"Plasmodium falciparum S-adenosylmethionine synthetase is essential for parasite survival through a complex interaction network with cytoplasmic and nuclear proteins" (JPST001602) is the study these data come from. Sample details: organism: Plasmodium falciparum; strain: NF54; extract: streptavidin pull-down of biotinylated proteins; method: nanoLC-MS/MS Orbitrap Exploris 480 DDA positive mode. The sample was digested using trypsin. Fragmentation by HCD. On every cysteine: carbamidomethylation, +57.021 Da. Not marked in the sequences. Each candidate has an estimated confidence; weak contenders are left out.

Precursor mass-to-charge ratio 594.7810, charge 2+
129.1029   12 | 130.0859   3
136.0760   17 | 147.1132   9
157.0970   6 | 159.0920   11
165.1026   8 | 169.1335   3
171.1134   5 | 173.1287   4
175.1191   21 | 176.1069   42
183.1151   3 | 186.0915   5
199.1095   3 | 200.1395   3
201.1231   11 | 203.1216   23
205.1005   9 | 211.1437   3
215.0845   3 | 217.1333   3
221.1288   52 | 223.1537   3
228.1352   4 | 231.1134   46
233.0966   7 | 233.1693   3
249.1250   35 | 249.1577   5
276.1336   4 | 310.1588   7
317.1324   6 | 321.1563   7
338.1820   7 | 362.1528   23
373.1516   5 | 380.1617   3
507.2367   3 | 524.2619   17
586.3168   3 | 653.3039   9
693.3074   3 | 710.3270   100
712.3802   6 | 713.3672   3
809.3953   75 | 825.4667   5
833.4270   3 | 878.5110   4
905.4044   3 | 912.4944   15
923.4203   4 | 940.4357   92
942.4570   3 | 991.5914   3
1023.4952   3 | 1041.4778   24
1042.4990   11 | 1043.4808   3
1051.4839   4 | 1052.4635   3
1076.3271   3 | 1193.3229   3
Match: FTMVGEWYR (prob. 99%)
Molecular formula: C56H77N13O14S | Calculated monoisotopic mass: 1187.5434 Da | Error: +3.4 ppm | Explained intensity: 71% | Cleavages seen: 8 of 8 | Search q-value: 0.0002 | Measured neutral mass: 1187.547 Da | Order not fixed by the main ion series: none
Peak annotations: 129.1029 [internal VG-CO], 136.0760 [imm Y], 157.0970 [internal VG], 159.0920 [imm W], 175.1191 [y1], 205.1005 [internal TM-CO], 215.0845 [internal TM-H2O], 221.1288 [a2], 231.1134 [b2-H2O], 233.0966 [internal TM], 249.1250 [b2], 321.1563 [y2-NH3], 338.1820 [y2], 362.1528 [b3-H2O], 373.1516 [internal GEW], 380.1617 [b3], 507.2367 [y3-NH3], 524.2619 [y3], 653.3039 [y4], 710.3270 [y5], 809.3953 [y6], 940.4357 [y7], 1041.4778 [y8]